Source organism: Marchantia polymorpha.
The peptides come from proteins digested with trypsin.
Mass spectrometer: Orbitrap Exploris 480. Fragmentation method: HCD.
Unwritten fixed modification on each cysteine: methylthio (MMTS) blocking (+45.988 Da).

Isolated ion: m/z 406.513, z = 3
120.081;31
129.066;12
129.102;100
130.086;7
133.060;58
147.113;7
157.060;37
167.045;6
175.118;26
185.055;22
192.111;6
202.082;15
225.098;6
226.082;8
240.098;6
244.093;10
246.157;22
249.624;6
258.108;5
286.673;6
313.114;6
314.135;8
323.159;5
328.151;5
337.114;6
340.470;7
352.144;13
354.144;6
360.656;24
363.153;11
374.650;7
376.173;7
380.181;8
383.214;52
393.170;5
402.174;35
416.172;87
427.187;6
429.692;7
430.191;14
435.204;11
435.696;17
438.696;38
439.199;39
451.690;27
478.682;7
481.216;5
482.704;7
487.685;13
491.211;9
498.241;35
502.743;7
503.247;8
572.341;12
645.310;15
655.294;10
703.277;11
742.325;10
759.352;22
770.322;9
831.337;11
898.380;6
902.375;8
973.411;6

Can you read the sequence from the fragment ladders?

The precursor sits at m/z 406.513 with charge 3+, so the neutral mass is 1216.517 Da.

We read the y series from the C-terminus, starting from water plus a proton (19.018):
y1 175.118: +156.100 = R
y2 246.157: +71.039 = A
y3 383.214: +137.057 = H
y4 498.241: +115.027 = D
y5 645.310: +147.069 = F
y6 759.352: +114.042 = N
Remaining mass between the last y ion and MH+: 458.17 = unidentified residues

Result: [458.17]NFDHAR, incomplete where a mass is shown.

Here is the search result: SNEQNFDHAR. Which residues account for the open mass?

458.17 Da is SNEQ, whose residues add up to 458.176.
Calculated mass 1216.522 Da; observed 1216.517 Da.

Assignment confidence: near certain, 99%
Matched peaks: 120.08 [Imm-F], 175.12 [y1], 185.06 [b2-NH3], 192.11 [y3++], 202.08 [b2], 246.16 [y2], 249.62 [y4++], 313.11 [b3-H2O], 323.16 [y5++], 380.18 [y6++], 383.21 [y3], 435.20 [y7-H2O++], 435.70 [y7-NH3++], 481.22 [y4-NH3], 498.24 [y4], 645.31 [y5], 742.33 [y6-NH3], 759.35 [y6]